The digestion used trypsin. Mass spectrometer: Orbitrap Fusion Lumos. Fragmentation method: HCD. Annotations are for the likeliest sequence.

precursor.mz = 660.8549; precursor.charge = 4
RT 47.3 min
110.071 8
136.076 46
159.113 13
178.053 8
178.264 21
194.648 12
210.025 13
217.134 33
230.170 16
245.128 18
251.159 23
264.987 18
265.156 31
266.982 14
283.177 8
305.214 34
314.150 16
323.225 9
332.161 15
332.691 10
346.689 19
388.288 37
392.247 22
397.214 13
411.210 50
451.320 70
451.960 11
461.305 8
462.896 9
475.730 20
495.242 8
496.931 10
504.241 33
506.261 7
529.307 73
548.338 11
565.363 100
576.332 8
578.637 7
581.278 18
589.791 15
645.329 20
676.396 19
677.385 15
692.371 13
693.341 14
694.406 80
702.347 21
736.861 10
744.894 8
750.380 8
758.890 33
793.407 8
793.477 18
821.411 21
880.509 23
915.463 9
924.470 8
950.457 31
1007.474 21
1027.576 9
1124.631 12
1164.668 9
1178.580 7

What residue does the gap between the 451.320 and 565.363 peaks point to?
A residue mass of 114.043, that of asparagine (N), matches the observed gap of 114.043.

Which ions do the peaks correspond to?
imm H = 110.071, imm Y = 136.076, cleaved tag = 305.214, internal-PFS-H2O = 314.150, internal-PFS = 332.161, y1 = 451.320, b11^3 = 506.261, y2-NH3 = 548.338, y2 = 565.363, b9^2 = 645.329, y3-H2O = 676.396, y3-NH3 = 677.385, b10-H2O^2 = 693.341, y3 = 694.406, b10^2 = 702.347, b11-NH3^2 = 750.380, b11^2 = 758.890, y4 = 793.477, y5 = 880.509, b14-H2O^2 = 915.463, b14^2 = 924.470, y6 = 1027.576, y7 = 1124.631

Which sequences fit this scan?
SHYEEGPGK(tmtpro)NLPFSVENK(tmtpro) - confident, 99%

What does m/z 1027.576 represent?
It is y6 at m/z 1027.576: the last 6 residues (FSVENK), charge 1+.

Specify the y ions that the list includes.
y1, y2, y3, y4, y5, y6 and y7.